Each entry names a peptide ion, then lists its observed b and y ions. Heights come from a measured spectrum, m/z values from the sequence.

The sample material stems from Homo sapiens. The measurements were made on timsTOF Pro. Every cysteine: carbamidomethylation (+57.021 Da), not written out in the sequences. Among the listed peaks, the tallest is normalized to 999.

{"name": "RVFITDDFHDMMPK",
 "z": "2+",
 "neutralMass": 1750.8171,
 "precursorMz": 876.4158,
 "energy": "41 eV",
 "masses": [244.166, 375.206, 403.245, 506.247, 516.329, 617.377, 621.273, 732.404, 758.332, 847.431, 905.401, 994.499, 1020.428, 1131.558, 1236.502, 1246.585, 1377.626, 1496.655, 1508.666],
 "heights": [999, 559, 314, 534, 509, 333, 408, 371, 201, 672, 452, 352, 258, 145, 440, 383, 214, 151, 163],
 "annotation": ["y2", "y3", "b3", "y4", "b4", "b5", "y5", "b6", "y6", "b7", "y7", "b8", "y8", "b9", "y10", "b10", "b11", "y12", "b12"]}

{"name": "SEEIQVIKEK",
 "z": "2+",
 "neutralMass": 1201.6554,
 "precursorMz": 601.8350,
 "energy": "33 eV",
 "masses": [217.082, 346.124, 459.209, 744.461, 857.545, 986.588],
 "heights": [278, 999, 299, 363, 53, 112],
 "annotation": ["b2", "b3", "b4", "y6", "y7", "y8"]}

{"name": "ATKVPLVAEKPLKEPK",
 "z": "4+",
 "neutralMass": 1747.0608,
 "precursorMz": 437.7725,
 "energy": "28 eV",
 "masses": [244.166, 251.155, 373.208, 400.255, 420.271, 497.308, 501.303, 520.311, 610.392, 614.387, 626.387, 674.914, 711.440, 724.448, 839.535],
 "heights": [186, 88, 248, 893, 380, 416, 566, 212, 203, 97, 999, 97, 380, 548, 300],
 "annotation": ["y2", "y4++", "y3", "b4", "y7++", "b5", "y4", "y9++", "b6", "y5", "y11++", "y12++", "y6", "y13++", "y7"]}